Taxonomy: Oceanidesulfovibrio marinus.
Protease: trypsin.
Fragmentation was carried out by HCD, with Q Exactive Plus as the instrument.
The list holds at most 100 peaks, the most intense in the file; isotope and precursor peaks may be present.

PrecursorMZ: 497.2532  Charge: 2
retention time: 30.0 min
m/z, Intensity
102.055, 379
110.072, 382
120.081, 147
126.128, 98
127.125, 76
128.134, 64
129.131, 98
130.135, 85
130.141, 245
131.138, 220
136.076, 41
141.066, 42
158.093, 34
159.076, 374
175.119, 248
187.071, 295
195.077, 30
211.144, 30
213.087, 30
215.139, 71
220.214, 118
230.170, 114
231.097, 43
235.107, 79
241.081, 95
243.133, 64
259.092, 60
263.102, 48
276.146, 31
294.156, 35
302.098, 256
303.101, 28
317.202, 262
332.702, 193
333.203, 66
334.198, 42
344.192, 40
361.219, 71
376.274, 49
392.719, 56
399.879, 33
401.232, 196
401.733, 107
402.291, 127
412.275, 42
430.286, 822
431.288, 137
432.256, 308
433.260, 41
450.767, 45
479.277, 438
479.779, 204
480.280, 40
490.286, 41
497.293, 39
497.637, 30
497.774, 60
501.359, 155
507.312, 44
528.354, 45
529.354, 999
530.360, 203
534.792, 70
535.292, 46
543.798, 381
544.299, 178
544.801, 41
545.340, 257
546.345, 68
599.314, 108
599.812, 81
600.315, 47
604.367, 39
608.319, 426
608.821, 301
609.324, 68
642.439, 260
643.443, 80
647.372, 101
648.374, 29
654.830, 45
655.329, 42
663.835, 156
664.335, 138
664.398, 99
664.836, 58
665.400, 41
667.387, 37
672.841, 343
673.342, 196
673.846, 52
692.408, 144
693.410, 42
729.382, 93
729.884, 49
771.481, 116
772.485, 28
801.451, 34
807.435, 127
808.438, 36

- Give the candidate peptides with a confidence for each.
  DADFLASVR
ID confidence: very high, 99%

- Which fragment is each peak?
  {"120.081": "imm. F", "126.128": "reporter ion", "127.125": "reporter ion", "128.134": "reporter ion", "129.131": "reporter ion", "130.135": "reporter ion", "130.141": "reporter ion", "131.138": "reporter ion", "158.093": "y1-NH3", "159.076": "a2", "175.119": "y1", "187.071": "b2", "302.098": "b3", "303.101": "b3 iso1", "344.192": "y3-NH3", "361.219": "y3", "432.256": "y4", "433.260": "y4 iso1", "545.340": "y5", "546.345": "y5 iso1", "692.408": "y6", "693.410": "y6 iso1", "807.435": "y7", "808.438": "y7 iso1"}